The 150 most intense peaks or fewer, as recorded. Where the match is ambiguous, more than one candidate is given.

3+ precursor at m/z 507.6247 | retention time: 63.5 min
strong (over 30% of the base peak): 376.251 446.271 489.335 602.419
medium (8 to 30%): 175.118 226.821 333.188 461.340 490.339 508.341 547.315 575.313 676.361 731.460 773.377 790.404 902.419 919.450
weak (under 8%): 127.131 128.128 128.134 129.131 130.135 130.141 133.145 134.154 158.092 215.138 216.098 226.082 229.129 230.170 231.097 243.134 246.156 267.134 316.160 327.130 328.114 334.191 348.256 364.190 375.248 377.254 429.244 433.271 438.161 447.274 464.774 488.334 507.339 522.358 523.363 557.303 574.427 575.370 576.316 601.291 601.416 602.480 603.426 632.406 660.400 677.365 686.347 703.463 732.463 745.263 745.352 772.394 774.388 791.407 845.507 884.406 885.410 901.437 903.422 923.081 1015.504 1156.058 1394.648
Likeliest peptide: [+304.2071]-ALLENTELSAR, probability 99%
Modifications: a TMTpro tag on the N-terminus; Precursor mass error: -0.5 ppm; Precursor neutral mass: 1519.852 Da; Order not shown by the fragments: none
Marked peaks: tag reporter = 127.13, tag reporter = 128.13, tag reporter = 128.13, tag reporter = 129.13, tag reporter = 130.14, tag reporter = 130.14, tag reporter = 133.15, tag reporter = 134.15, y1-NH3 = 158.09, y1 = 175.12, internal LE-CO = 215.14, internal NT = 216.10, y2-NH3 = 229.13, internal TE = 231.10, internal LE = 243.13, y2 = 246.16, y3-NH3 = 316.16, y3 = 333.19, y3 13C = 334.19, a1 = 348.26, b1 = 376.25, b1 13C = 377.25, y4-NH3 = 429.24, y4 = 446.27, y4 13C = 447.27, a2 = 461.34, b2 = 489.34, b2 13C = 490.34, y5-H2O = 557.30, a3 = 574.43, y5 = 575.31, y5 13C = 576.32, b3 = 602.42, b3 13C = 603.43, y6 = 676.36, y6 13C = 677.37, a4 = 703.46, b4 = 731.46, b4 13C = 732.46, y7-H2O = 772.39, y7-NH3 = 773.38, y7 = 790.40, y7 13C = 791.41, b5 = 845.51, y8-H2O = 901.44, y8-NH3 = 902.42, y8-NH3 13C = 903.42, y8 = 919.45, y9-NH3 = 1015.50

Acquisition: Protease used: trypsin. Measurements were performed with Orbitrap Fusion Lumos as the instrument.